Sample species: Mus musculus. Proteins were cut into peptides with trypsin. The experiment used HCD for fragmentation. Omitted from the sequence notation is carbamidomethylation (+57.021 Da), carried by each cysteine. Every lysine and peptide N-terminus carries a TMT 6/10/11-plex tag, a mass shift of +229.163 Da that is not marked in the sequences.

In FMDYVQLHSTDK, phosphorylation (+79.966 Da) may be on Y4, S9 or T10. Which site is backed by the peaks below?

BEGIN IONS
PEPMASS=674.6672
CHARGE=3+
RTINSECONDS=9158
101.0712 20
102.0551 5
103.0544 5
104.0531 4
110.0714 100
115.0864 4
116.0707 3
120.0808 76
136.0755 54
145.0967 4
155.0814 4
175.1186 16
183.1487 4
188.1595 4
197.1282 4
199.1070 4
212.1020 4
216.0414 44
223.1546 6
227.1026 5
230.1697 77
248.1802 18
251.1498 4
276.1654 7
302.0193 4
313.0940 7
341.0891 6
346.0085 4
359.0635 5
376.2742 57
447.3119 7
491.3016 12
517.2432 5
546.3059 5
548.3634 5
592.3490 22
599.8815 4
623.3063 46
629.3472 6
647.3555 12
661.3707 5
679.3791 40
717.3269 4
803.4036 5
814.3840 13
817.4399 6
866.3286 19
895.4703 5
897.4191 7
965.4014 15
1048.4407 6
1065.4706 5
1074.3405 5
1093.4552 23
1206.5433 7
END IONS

There is a fit between y4 at 679.3791, b4 at 866.3286 and b6 at 1093.4552 and Y4, and none between y4 at 679.3791, b4 at 866.3286 and b6 at 1093.4552 and S9. With the modification on Y4 there is a fit to y3 at 592.3490, y4 at 679.3791 and b6 at 1093.4552; with it on T10 there is not. Modified at Y4: FMDY(+79.97)VQLHSTDK.

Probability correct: 0.99
Explained peaks: 101.0712 is imm(Q) | 104.0531 is imm(M) | 110.0714 is imm(H) | 120.0808 is imm(F) | 136.0755 is imm(Y) | 216.0414 is imm(Y(ph)) | 223.1546 is LH-CO internal | 230.1697 is cleaved tag | 251.1498 is LH internal | 359.0635 is DY(+79.97) internal | 376.2742 is y1 | 491.3016 is y2 | 592.3490 is y3 | 623.3063 is b3 | 661.3707 is y4-H2O | 679.3791 is y4 | 866.3286 is b4 | 965.4014 is b5 | 1065.4706 is a6 | 1093.4552 is b6 | 1206.5433 is b7